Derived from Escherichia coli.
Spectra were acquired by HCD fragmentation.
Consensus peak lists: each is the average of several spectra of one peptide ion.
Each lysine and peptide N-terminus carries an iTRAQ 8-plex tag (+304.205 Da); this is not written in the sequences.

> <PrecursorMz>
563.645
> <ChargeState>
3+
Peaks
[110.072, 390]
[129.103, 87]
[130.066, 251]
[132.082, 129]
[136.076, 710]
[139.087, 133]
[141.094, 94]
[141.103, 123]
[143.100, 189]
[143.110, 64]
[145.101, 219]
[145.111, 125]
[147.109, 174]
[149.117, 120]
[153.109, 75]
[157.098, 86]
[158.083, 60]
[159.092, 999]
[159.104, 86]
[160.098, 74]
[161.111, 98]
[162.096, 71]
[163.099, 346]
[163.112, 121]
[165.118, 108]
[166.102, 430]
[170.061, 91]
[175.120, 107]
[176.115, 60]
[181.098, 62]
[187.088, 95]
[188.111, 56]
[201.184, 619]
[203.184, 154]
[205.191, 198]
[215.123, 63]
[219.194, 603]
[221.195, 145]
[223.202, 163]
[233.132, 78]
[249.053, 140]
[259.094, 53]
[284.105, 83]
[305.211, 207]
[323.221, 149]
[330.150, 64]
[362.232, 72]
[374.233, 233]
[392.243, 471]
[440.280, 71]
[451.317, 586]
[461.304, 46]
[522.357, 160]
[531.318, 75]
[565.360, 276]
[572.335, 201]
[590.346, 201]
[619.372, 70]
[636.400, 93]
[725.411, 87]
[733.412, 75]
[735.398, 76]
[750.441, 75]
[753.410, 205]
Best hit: SPTYWNNAK, confident, 99%
Molecular formula: C63[13C]14H117N19[15N]2O21; Explained intensity: 37%; Bonds covered: 7 of 8; Protein match: Periplasmic oligopeptide-binding protein OppA (oppA, P23843); Residues whose order the peaks leave open: P2-T3
Peak identities:
451.317: y1
522.357: y2
636.400: y3
750.441: y4
392.243: b1
590.346: b3
753.410: b4
619.372: y3-NH3
733.412: y4-NH3
572.335: b3-H2O
735.398: b4-H2O
461.304: a2
725.411: a4
136.076: imm Y
159.092: imm W
305.211: whole tag
160.098: imm W isotope